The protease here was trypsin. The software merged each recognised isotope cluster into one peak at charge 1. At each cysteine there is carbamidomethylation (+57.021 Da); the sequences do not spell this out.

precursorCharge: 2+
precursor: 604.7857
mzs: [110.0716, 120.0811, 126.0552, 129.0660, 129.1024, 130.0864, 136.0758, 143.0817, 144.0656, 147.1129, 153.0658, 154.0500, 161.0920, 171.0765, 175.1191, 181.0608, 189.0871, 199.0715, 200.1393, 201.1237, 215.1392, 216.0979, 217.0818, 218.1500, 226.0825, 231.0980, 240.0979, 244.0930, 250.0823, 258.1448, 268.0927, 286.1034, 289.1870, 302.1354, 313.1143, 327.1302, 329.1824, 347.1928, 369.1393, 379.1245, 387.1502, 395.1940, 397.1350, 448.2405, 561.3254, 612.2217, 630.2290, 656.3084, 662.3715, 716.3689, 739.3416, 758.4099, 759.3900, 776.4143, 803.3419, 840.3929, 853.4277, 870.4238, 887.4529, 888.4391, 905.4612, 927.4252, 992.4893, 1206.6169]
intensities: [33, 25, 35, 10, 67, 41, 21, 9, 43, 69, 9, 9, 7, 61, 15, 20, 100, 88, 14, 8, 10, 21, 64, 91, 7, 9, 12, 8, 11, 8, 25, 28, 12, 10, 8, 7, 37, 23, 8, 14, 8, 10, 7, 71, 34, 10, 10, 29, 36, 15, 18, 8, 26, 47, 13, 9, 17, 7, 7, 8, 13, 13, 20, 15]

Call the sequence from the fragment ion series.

Precursor m/z 604.7857, charge 2+, neutral mass 1207.557 Da.

y fragments, read from the C-terminus, starting with one water and one proton (19.018):
y1 147.1129: +128.0951 = K
y2 218.1500: +71.0371 = A
y3 347.1928: +129.0428 = E
y4 448.2405: +101.0477 = T
y5 561.3254: +113.0849 = L/I
y6 662.3715: +101.0461 = T
y7 776.4143: +114.0428 = N
y8 905.4612: +129.0469 = E
y9 992.4893: +87.0281 = S
Difference between MH+ and the last y ion: 216.07 = a gap that fits D + T, or E + S (order open)

Result: [216.07 Da]SENTLTEAK, incomplete where a mass is shown. L = Leu or Ile.

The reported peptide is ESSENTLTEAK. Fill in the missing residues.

The gap of 216.07 is ES, calculated 216.075.
Its calculated mass is 1207.557 Da, and the precursor gives 1207.557.

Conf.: 99%
Explained peaks: y1-H2O at 129.1024; y1-NH3 at 130.0864; y1 at 147.1129; a2 at 189.0871; b2-H2O at 199.0715; y2-H2O at 200.1393; y2-NH3 at 201.1237; internal TL at 215.1392; internal NT at 216.0979; b2 at 217.0818; y2 at 218.1500; internal EN-H2O at 226.0825; internal TE at 231.0980; internal EN at 244.0930; b3-H2O at 286.1034; internal TEA at 302.1354; y3-H2O at 329.1824; y3 at 347.1928; y4 at 448.2405; y5 at 561.3254; y6 at 662.3715; y7-H2O at 758.4099; y7-NH3 at 759.3900; y7 at 776.4143; y8-H2O at 887.4529; y8-NH3 at 888.4391; y8 at 905.4612; y9 at 992.4893